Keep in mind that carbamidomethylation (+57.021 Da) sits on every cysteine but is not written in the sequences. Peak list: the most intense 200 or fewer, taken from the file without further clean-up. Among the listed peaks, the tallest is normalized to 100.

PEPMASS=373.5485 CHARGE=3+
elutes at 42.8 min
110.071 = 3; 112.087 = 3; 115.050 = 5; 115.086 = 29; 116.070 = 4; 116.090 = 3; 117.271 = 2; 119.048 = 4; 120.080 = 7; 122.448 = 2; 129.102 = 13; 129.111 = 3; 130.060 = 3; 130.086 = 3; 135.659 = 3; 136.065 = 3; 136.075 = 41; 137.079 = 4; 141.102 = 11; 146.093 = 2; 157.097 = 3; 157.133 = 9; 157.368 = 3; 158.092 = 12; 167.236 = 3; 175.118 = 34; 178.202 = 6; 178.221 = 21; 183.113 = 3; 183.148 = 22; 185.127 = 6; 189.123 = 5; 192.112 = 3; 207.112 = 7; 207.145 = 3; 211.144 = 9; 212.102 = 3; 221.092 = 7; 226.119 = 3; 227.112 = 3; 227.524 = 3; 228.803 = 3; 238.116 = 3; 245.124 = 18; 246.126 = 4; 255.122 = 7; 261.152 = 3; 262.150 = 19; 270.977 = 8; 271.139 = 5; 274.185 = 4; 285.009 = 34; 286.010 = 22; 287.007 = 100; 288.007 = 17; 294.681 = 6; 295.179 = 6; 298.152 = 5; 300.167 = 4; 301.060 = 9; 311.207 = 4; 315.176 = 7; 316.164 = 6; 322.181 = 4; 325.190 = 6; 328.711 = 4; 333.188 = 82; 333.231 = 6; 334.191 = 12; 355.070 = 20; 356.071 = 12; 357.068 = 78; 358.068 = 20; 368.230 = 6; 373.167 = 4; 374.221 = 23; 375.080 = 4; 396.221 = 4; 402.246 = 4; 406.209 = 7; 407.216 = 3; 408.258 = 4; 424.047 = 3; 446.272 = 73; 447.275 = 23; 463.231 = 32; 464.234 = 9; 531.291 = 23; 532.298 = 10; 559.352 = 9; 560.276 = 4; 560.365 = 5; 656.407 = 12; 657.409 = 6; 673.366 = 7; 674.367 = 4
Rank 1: YGK[GG]PILASR
Confidence: secure, 99%
Close rivals: none
Mods: a diglycine remnant of ubiquitin on K3
Chemical formula: C50H83N15O14
Monoisotopic mass: 1117.6244 Da
Mass error: -0.6 ppm
Bonds covered: 7 of 8
Protein match: TATA-binding protein-associated factor 172 (BTAF1, O14981)
Protein positions: 1465-1473
Protein's organism: Homo sapiens
Order taken from the database: Y1-G2
Interpreted peaks: 175.118 (y1), 262.150 (y2), 333.188 (y3), 446.272 (y4), 559.352 (y5), 656.407 (y6), 328.711 (y6++), 221.092 (b2), 463.231 (b3), 560.276 (b4), 673.366 (b5), 158.092 (y1-NH3), 245.124 (y2-NH3), 315.176 (y3-H2O), 316.164 (y3-NH3), 112.087 (Imm-R-NH3), 136.075 (Imm-Y), 137.079 (Imm-Y isotope), 246.126 (y2-NH3 isotope), 334.191 (y3 isotope), 447.275 (y4 isotope), 464.234 (b3 isotope), 657.409 (y6 isotope), 674.367 (b5 isotope)

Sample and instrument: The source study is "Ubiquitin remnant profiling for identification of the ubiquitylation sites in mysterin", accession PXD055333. The sample was sourced from Homo sapiens. The proteins were cleaved with trypsin. Precursors were fragmented using HCD; instrument: Orbitrap Fusion Lumos.